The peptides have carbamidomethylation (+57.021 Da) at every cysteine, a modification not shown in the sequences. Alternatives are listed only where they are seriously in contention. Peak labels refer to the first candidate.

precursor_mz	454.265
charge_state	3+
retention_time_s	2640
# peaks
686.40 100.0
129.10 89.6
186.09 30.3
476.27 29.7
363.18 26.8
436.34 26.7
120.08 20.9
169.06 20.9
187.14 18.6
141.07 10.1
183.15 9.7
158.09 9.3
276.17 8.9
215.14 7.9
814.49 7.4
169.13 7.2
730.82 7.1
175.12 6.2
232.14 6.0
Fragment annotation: 120.08 is Imm-F, 158.09 is a2, 169.06 is b2-NH3, 175.12 is y1, 186.09 is b2, 187.14 is int. TL-CO, 215.14 is int. TL, 232.14 is y2, 276.17 is int. FK, 363.18 is y3, 476.27 is y4, 686.40 is y6, 814.49 is y7
Top candidate: ANTLFKPIIMGR
Posterior probability: 99%
Formula: C62H105N17O15S | Calculated monoisotopic mass: 1359.7697 Da | Backbone bonds with an ion: 7 of 11 | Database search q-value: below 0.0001 | Protein's organism: Caulobacter vibrioides | Neutral mass: 1359.773 Da | Order taken from the database: A1-N2, T3-F5, P7-I8

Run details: The sample was taken from Caulobacter vibrioides. enzyme=trypsin. Instrument = Q Exactive Plus; fragmentation = HCD.